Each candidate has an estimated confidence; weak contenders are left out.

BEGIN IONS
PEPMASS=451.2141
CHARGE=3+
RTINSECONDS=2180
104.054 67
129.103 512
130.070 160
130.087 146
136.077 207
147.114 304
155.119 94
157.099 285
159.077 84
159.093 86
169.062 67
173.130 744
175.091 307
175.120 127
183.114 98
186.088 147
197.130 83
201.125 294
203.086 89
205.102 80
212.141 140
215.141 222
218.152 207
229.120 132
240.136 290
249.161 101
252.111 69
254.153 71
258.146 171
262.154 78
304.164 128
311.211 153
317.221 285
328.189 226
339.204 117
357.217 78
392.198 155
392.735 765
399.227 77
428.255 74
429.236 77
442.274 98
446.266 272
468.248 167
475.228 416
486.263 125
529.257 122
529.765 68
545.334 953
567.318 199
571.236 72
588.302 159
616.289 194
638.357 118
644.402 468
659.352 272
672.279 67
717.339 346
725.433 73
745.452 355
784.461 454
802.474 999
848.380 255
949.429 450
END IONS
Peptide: MASITMTSHNMK - high
Modifications: none; Formula: C54H94N16O18S3; Calculated mass: 1350.6094 Da; Precursor mass error: +8.2 ppm; Explained intensity: 21%; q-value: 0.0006; Residues whose order the peaks leave open: M1-A2, S3-I4, N10-M11
Fragment matches:
129.103: y1-H2O
949.429: y8
717.339: y6
175.091: a2
147.114: y1
848.380: y7
616.289: y5
392.198: y3
130.087: y1-NH3
529.257: y4
203.086: b2
104.054: imm M

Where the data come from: Digested with trypsin. Spectra from Orbitrap Fusion Lumos, fragmentation method HCD.